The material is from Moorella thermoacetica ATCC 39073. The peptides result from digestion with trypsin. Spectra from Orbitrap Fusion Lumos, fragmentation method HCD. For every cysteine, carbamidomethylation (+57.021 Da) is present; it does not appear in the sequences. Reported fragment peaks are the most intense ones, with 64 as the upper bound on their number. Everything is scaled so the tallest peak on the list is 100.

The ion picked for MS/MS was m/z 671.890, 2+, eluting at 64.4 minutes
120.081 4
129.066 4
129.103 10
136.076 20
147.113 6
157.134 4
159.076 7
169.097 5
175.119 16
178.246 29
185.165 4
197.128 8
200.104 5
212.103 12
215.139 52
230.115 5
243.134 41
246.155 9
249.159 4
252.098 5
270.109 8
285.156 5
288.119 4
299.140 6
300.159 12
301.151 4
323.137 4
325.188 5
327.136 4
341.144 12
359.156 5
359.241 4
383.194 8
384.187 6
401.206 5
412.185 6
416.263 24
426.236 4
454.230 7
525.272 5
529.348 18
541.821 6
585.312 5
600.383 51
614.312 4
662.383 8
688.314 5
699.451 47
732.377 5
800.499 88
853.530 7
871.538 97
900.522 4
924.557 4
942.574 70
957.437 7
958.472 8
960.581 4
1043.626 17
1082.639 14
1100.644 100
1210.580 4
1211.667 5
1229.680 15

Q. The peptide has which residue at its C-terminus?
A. Residue: arginine (R).

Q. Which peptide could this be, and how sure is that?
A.
1. LEGTAATVALGIAR: near certain, 99%

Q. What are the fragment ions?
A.
ion	m/z
y(12)	1100.644
y(9)	871.538
y(8)	800.499
y(10)	942.574
a(2)	215.139
y(6)	600.383
y(7)	699.451
b(2)	243.134
y(4)	416.263
y(5)	529.348
y(11)	1043.626
y(1)	175.119
y(13)	1229.680
y(12)-18	1082.639
int. GTA-18	212.103
b(3)	300.159
y(2)	246.155
int. EGT-18	270.109
b(4)-18	383.194
int. GT	159.076
b(5)-18	454.230
y(9)-18	853.530
y(12)-18^2+	541.821
int. GTA	230.115
y(13)-18	1211.667
int. EGTA	359.156
b(6)-18	525.272
b(4)	401.206
y(10)-18	924.557
int. GTAA	301.151
y(3)	359.241
int. EGT	288.119

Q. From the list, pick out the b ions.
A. b2, b3 and b4.

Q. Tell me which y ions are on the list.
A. y1, y2, y3, y4, y5, y6, y7, y8, y9, y10, y11, y12 and y13.

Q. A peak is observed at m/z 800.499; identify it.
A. The ion y(8) accounts for m/z 800.499: the last 8 residues (TVALGIAR), charge 1+.

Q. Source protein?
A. Dihydropteroate synthase (Moth_0110, Q2RM90), residues 357 to 370; number of other genes with the same peptide: 1.